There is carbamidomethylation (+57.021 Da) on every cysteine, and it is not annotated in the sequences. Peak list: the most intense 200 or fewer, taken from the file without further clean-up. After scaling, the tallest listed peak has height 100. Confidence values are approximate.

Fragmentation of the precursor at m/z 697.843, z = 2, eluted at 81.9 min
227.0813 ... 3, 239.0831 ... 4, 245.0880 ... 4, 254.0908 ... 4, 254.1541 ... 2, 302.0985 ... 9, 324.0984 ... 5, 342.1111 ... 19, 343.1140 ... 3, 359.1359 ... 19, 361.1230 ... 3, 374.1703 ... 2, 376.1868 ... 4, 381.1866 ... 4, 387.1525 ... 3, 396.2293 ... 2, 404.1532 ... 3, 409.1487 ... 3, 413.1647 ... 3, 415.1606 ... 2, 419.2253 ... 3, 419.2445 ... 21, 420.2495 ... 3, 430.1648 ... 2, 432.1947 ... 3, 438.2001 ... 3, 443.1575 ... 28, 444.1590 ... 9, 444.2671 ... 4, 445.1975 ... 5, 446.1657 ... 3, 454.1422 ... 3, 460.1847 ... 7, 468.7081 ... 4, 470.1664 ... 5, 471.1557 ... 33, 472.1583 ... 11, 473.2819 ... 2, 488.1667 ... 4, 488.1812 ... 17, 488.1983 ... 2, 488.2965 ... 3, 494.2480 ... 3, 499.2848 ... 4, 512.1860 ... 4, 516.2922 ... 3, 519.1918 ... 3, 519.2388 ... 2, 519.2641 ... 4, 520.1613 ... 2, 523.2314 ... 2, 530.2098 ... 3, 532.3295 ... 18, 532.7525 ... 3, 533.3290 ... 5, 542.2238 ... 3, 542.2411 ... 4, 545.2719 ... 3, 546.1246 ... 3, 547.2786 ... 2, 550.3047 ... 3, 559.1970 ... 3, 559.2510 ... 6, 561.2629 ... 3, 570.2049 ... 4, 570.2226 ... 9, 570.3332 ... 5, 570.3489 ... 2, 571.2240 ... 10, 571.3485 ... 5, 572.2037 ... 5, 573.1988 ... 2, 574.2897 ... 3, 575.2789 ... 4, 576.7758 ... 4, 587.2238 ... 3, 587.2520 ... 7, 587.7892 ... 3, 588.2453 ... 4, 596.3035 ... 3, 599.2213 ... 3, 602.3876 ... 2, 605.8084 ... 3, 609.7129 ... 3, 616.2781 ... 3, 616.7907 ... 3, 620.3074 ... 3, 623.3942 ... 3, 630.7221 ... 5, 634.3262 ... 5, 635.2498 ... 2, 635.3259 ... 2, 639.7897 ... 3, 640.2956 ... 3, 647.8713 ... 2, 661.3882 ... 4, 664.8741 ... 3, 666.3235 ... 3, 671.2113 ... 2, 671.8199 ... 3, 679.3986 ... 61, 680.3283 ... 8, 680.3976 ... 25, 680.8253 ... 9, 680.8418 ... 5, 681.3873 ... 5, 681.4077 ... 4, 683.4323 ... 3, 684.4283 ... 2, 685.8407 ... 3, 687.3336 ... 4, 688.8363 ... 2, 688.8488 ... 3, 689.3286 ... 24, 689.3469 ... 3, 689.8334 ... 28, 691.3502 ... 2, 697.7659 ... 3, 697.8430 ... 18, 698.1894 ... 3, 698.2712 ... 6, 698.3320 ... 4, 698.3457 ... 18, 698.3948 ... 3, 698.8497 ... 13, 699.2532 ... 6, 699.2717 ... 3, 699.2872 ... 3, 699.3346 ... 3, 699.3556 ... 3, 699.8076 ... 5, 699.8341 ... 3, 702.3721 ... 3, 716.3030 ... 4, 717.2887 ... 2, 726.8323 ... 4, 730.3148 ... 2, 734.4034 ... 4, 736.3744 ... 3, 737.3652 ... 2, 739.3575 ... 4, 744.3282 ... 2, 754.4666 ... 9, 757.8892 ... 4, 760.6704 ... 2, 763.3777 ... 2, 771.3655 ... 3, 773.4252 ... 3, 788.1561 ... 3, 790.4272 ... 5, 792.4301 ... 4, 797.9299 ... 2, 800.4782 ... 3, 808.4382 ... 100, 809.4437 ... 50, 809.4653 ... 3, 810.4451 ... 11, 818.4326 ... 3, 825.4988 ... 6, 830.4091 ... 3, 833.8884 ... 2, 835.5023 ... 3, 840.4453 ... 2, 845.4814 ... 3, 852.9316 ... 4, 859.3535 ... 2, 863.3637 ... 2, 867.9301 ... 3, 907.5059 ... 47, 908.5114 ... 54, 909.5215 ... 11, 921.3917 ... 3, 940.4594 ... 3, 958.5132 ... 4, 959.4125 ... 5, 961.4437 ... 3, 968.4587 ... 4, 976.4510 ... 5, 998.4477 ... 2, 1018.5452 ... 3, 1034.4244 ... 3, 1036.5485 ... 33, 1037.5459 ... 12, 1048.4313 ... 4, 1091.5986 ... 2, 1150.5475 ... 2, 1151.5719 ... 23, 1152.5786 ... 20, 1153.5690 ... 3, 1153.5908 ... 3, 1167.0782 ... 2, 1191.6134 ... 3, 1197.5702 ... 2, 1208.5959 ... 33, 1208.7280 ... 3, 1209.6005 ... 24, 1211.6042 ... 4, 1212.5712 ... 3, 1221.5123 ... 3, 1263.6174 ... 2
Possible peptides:
  WGDEVEFLMVR[+14.0157] | toss-up, 60%
  WGDEVEFIMVR[+14.0157] | long shot, 25%
Measured neutral mass: 1393.671 Da
Explained peaks for the leading candidate:
mz,ion
302.0985,internal-GDE
359.1359,b(3)
376.1868,internal-VEF
419.2445,y(3)
420.2495,y(3) 13C
460.1847,a(4)
470.1664,b(4)-H2O
488.1812,b(4)
532.3295,y(4)
533.3290,y(4) 13C
559.2510,a(5)
587.2520,b(5)
679.3986,y(5)
680.3976,y(5) 13C
688.8488,prec-H2O++
689.3286,prec-NH3++
689.3469,prec-H2O++ 13C
689.8334,prec-NH3++ 13C
697.8430,prec++
716.3030,b(6)
790.4272,y(6)-H2O
808.4382,y(6)
809.4437,y(6) 13C
810.4451,y(6) 13C2
863.3637,b(7)
907.5059,y(7)
976.4510,b(8)
1018.5452,y(8)-H2O
1036.5485,y(8)
1037.5459,y(8) 13C
1151.5719,y(9)
1152.5786,y(9) 13C
1153.5908,y(9) 13C2
1208.5959,y(10)
1209.6005,y(10) 13C

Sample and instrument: Sampled organism(s): Adineta vaga. Protein digestion was performed with trypsin. Spectra from timsTOF Pro.